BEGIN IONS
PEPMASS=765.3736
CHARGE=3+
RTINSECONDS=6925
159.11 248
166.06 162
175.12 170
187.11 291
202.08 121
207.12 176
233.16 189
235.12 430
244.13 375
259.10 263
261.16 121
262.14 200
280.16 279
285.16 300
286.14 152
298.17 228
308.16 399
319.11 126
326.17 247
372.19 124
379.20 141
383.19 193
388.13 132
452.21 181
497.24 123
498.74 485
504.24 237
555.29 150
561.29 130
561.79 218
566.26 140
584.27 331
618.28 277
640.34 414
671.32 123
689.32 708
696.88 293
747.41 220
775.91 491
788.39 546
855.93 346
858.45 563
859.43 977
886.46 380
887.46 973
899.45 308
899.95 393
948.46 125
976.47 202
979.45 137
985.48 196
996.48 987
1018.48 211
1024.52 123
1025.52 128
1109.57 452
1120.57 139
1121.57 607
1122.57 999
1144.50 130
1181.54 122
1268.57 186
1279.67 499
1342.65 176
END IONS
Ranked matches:
  (pyro)-QTIGNSC(cam)GTIGLIHAVANNQDK, probability 90%
Formula: C95H156N30O34S
Theoretical neutral mass: 2293.1121 Da
Precursor mass error: -5.7 ppm
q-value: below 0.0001
From protein: Ubiquitin carboxyl-terminal hydrolase isozyme L1 (Uchl1, Q9R0P9)
Protein positions: 84-105
Neutral mass: 2293.099 Da
Order not fixed by the main ion series: Q1-I3, G11-L12, N19-Q20, D21-K22
Labelled peaks: 996.48 y9, 859.43 y8, 689.32 y6, 788.39 y7, 1279.67 y12, 775.91 y15^2+, 498.74 y9^2+, 1109.57 y10, 640.34 y12^2+, 308.16 b3-H2O, 899.95 y17^2+ isotope, 244.13 y2-H2O, 855.93 y16^2+, 584.27 b6, 899.45 y17^2+, 285.16 int IGN, 696.88 y13^2+, 618.28 y5, 259.10 int GNS, 326.17 b3, 504.24 y4, 298.17 a3, 747.41 y14^2+, 976.47 y19-NH3^2+, 262.14 y2, 383.19 b4, 555.29 y10^2+, 566.26 b6-H2O, 979.45 y9-NH3, 319.11 int C(cam)GT, 372.19 y3-H2O, 497.24 b5, 202.08 int NS

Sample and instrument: The material is from Mus musculus. Sample conditions: genotype: wild type. Digestion was done with trypsin. Instrument and fragmentation method: Q Exactive Plus, HCD.